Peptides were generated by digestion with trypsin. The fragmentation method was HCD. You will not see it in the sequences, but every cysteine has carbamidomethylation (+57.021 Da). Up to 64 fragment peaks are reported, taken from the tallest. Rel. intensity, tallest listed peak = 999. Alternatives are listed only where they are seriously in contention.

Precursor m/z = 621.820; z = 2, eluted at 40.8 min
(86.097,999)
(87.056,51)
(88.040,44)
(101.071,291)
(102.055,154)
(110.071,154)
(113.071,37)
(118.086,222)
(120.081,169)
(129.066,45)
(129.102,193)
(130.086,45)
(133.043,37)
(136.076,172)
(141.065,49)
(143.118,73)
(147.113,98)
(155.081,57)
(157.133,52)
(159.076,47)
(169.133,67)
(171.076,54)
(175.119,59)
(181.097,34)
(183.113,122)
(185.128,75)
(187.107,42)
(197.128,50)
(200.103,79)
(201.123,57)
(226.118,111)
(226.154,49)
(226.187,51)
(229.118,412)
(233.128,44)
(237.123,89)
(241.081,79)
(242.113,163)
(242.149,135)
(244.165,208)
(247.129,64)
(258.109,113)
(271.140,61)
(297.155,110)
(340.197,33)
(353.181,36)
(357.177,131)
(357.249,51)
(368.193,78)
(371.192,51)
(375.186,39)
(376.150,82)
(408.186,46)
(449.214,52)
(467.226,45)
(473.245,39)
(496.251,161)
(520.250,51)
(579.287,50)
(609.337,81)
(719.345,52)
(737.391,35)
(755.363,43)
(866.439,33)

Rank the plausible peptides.
ASTPGAAAQIQEV
How sure: 0.99

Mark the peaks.
86.097 imm. L/I; 229.118 y(2)-H2O; 101.071 imm. Q; 118.086 y(1); 242.113 b(3)-H2O; 496.251 internal PGAAAQ; 102.055 imm. E; 357.177 b(4); 226.118 internal PGA; 297.155 internal PGAA; 200.103 internal GAA; 368.193 internal PGAAA; 247.129 y(2); 271.140 internal AAQ; 371.192 internal IQE; 141.065 b(2)-H2O; 159.076 b(2); 467.226 b(6)-H2O; 755.363 b(9); 375.186 y(3); 353.181 internal IQE-H2O